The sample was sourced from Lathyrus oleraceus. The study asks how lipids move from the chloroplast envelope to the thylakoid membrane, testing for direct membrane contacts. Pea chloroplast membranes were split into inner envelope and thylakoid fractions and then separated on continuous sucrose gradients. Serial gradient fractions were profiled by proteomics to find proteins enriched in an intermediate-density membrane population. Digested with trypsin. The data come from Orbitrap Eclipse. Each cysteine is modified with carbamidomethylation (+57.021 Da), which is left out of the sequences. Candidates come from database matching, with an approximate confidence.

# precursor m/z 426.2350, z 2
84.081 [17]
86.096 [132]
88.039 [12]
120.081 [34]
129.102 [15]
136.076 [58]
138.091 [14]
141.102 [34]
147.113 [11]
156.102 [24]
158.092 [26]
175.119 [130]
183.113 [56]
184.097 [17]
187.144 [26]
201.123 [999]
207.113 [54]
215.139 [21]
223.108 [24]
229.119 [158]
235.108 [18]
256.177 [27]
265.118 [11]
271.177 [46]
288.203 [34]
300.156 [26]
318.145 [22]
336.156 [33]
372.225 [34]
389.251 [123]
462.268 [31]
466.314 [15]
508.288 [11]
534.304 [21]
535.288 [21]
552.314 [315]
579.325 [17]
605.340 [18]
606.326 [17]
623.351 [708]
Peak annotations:
- y_1 +R, 175.12
- y_2 +L, 288.20
- y_3 +T, 389.25
- y_4 +Y, 552.31
- y_5 +A, 623.35
- b_2 +DL, 229.12
- b_3 +A, 300.16
- y_1-NH3, 158.09
- y_2-NH3, 271.18
- y_3-NH3, 372.23
- y_4-H2O, 534.30
- y_4-NH3, 535.29
- y_5-H2O, 605.34
- y_5-NH3, 606.33
- a_1, 88.04
- a_2, 201.12
- int(TL-CO), 187.14
- int(AY-CO), 207.11
- int(TL), 215.14
- int(AY), 235.11
- int(YT), 265.12
- int(AYT-H2O), 318.15
- int(AYT), 336.16
- Imm-L/I, 86.10
- Imm-Y, 136.08
Leading candidate: DLAYTLR - 0.99
Modified residues: none
Chemical formula: C38H62N10O12
Intensity explained: 90%
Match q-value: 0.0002